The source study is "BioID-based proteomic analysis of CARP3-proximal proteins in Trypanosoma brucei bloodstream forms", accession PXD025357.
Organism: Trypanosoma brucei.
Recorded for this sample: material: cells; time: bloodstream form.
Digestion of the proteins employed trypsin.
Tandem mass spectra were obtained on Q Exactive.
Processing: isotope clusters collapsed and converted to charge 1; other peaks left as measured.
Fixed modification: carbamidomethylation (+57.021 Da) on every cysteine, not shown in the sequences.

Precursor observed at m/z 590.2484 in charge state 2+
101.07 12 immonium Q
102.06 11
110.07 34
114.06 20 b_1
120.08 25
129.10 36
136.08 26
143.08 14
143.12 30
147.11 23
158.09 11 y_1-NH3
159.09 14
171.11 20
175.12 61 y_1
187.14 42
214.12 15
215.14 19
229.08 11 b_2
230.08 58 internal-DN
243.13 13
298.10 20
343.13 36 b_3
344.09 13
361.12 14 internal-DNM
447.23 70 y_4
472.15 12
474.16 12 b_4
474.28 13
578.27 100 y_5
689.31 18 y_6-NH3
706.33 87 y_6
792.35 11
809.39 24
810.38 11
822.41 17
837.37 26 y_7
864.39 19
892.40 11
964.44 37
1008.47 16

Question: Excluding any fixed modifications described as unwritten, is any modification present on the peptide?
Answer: Yes, this peptide has acetylation on the N-terminus.

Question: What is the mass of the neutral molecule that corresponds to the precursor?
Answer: Applying (m/z − 1.00728) × 2 yields 1178.482 Da.

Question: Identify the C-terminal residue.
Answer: R (arginine).

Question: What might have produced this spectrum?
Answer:
- (ac)-ADNMQMSNAR (confidence 99%)

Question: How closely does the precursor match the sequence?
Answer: Taking 590.2477 as the calculated m/z, the error equals +1.2 ppm.

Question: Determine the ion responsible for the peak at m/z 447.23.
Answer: The annotation at m/z 447.23 is y_4, which stands for the last 4 residues (SNAR), charge 1+.

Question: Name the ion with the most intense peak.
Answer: m/z 578.27 is identified as y_5, representing the last 5 residues (MSNAR), charge 1+.